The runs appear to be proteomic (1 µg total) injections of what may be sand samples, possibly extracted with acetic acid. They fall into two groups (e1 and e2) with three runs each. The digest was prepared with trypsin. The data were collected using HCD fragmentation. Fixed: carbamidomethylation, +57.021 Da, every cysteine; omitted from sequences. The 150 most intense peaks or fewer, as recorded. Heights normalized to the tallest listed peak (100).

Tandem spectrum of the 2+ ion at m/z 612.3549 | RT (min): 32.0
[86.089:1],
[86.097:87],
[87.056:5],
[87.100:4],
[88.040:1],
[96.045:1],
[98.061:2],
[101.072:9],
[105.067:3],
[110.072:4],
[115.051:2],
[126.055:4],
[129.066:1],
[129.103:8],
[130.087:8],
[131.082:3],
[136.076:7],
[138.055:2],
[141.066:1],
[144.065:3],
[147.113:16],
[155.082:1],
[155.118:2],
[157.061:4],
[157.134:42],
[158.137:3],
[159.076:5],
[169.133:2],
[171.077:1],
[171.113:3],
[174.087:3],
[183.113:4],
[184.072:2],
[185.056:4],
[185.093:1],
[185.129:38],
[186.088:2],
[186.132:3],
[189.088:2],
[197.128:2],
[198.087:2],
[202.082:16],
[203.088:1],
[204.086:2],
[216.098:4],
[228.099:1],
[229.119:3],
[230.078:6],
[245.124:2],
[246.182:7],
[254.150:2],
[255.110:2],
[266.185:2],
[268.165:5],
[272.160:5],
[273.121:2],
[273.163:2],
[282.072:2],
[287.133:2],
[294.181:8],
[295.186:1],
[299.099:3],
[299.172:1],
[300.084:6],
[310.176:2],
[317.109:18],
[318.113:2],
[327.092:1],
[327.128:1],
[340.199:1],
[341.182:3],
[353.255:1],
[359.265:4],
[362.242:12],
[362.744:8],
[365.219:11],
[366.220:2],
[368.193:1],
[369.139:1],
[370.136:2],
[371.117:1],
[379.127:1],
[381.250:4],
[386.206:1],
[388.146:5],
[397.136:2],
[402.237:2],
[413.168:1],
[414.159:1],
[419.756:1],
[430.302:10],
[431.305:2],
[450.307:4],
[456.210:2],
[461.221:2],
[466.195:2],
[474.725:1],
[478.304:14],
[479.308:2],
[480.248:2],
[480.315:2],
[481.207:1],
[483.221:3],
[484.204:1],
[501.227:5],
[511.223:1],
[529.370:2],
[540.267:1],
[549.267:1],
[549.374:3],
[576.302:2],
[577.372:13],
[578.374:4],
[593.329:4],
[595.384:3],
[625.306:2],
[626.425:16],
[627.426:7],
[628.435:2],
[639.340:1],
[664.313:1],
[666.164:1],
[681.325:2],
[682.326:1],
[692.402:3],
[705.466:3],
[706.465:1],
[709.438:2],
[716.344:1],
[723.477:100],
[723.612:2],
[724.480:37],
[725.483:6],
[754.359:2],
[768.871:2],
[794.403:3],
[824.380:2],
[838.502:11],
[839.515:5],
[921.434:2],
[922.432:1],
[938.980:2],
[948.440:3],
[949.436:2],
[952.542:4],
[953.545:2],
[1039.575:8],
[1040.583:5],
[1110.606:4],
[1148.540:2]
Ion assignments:
ion	m/z
y1	147.113
y2	246.182
y3	359.265
y4	430.302
y5	529.370
y6	626.425
y7	723.477
y7 2+	362.242
y8	838.502
y8 2+	419.756
y9	952.542
y10	1039.575
y11	1110.606
b2	185.129
b3	272.160
b4	386.206
b5	501.227
b8	794.403
y1-H2O	129.103
y1-NH3	130.087
b3-H2O	254.150
b4-H2O	368.193
b5-H2O	483.221
b5-NH3	484.204
a2	157.134
int(AS-CO)	131.082
int(AS-H2O)	141.066
int(AS)	159.076
int(PV-CO)	169.133
int(SN-CO)	174.087
int(SN-H2O)	184.072
int(PV)	197.128
int(SN)	202.082
int(ND)	230.078
int(ASN-H2O)	255.110
int(PVA)	268.165
int(ASN)	273.121
int(PPV)	294.181
int(SND-H2O)	299.099
int(SND)	317.109
int(NDP)	327.128
int(PPVA)	365.219
int(PVAL)	381.250
int(ASND)	388.146
int(SNDP)	414.159
int(PPVAL)	478.304
int(PVALV)	480.315
int(PPVALV)	577.372
imm(L/I)	86.097
imm(N)	87.056
imm(D)	88.040
imm(L/I) iso1	87.100
a2 iso1	158.137
b2 iso1	186.132
int(SN) iso1	203.088
b3 iso1	273.163
int(PPV) iso1	295.186
int(SND) iso1	318.113
y7 2+ iso1	362.744
int(PPVA) iso1	366.220
y4 iso1	431.305
int(PPVAL) iso1	479.308
int(PPVALV) iso1	578.374
y6 iso1	627.426
y6 iso2	628.435
y7 iso1	724.480
y7 iso2	725.483
y9 iso1	953.545
y10 iso1	1040.583
Interpretation: LASNDPPVALVK
P(correct): 99%
Alternative assignments: none
PTMs: none
Chemical formula: C55H94N14O17
Monoisotopic mass: 1222.6921 Da
Precursor mass error: +2.5 ppm
Intensity explained: 78%
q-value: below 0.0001
Measured neutral mass: 1222.695 Da
Probable co-eluting peptide: LGQSQATSLGHDVETYK (3+, m/z 611.97): b2 171.113, b3 299.172, y2 310.176, y4 540.267, y6 754.359, y8 948.440